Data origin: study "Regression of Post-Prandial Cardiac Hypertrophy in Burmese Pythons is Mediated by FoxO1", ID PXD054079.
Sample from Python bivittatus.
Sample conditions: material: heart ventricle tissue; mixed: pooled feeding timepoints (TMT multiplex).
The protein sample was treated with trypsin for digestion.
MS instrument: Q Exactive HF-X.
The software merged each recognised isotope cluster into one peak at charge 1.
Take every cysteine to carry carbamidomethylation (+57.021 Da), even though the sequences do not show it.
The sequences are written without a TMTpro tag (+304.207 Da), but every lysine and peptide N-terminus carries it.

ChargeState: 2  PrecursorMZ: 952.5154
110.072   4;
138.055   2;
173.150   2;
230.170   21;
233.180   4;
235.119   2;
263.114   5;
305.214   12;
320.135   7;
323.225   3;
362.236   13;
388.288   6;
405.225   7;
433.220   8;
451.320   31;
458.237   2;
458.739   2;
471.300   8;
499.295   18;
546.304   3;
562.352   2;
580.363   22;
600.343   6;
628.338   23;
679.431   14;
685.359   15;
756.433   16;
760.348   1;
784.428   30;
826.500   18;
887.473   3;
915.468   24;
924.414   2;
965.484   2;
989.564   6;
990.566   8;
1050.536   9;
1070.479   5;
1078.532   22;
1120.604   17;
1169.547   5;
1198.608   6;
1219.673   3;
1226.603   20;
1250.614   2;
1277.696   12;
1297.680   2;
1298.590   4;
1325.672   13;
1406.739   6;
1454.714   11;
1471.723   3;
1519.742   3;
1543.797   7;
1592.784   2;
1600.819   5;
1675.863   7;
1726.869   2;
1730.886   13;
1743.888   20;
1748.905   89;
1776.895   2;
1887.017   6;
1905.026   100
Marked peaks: 451.320 -> y1 +K | 580.363 -> y2 +E | 679.431 -> y3 +V | 826.500 -> y4 +F | 989.564 -> y5 +Y | 1120.604 -> y6 +M | 1219.673 -> y7 +V | 362.236 -> b1 +G | 499.295 -> b2 +H | 628.338 -> b3 +E | 685.359 -> b4 +G | 784.428 -> b5 +V | 915.468 -> b6 +M | 458.237 -> b6²⁺ | 1078.532 -> b7 +Y | 562.352 -> y2-H2O | 471.300 -> a2 | 600.343 -> a3 | 756.433 -> a5 | 887.473 -> a6 | 1050.536 -> a7 | 110.072 -> immonium H | 305.214 -> cleaved tag | 458.739 -> b6²⁺ iso1
Ranking:
#1 GHEGVMYFVEK [99%]
Chemical formula: C75[13C]14H136N16[15N]4O23S
Calculated mass: 1903.0159 Da
Error: +0.2 ppm
Share of listed intensity explained: 43%
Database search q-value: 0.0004
Protein match: Myomesin-1-like (LOC103061972, A0A9F2QWU4)
Protein positions: 651-661
Taxon: Python bivittatus
Stretches of unproven order: none